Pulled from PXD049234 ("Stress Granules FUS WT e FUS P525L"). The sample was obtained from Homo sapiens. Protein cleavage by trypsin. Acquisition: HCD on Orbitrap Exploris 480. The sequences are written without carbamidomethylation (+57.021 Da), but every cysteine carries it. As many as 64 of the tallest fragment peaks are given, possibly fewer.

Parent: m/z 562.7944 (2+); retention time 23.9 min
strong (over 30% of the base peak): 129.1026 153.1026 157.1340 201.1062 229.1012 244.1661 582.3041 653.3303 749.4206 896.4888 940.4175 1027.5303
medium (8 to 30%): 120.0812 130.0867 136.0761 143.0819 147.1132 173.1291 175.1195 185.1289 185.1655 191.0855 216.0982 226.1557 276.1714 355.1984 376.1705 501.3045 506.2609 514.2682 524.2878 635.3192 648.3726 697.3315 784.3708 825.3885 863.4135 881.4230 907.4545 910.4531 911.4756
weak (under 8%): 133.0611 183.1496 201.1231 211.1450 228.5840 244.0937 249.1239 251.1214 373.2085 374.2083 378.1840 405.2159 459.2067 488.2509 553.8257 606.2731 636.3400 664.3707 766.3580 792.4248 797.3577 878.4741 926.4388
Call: PMFTFKEPK (0.99)
Formula: C54H81N11O13S | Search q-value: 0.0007 | From protein: Synaptopodin-2 (SYNPO2, Q9UMS6) | Location: 695-703 | Taxon: Homo sapiens | Neutral mass: 1123.574 Da
Ion assignments:
120.0812  Imm-F
129.1026  y(1)-H2O
130.0867  y(1)-NH3
147.1132  y(1)
201.1062  a(2)
226.1557  y(2)-H2O
229.1012  b(2)
244.1661  y(2)
249.1239  internal-FT
276.1714  internal-FK
355.1984  y(3)-H2O
373.2085  y(3)
376.1705  b(3)
405.2159  internal-FKE
459.2067  b(4)-H2O
501.3045  y(4)
506.2609  internal-TFKE
514.2682  y(8)²⁺
524.2878  internal-FTFK
606.2731  b(5)-H2O
648.3726  y(5)
749.4206  y(6)
863.4135  b(7)-H2O
878.4741  y(7)-H2O
881.4230  b(7)
896.4888  y(7)
1027.5303  y(8)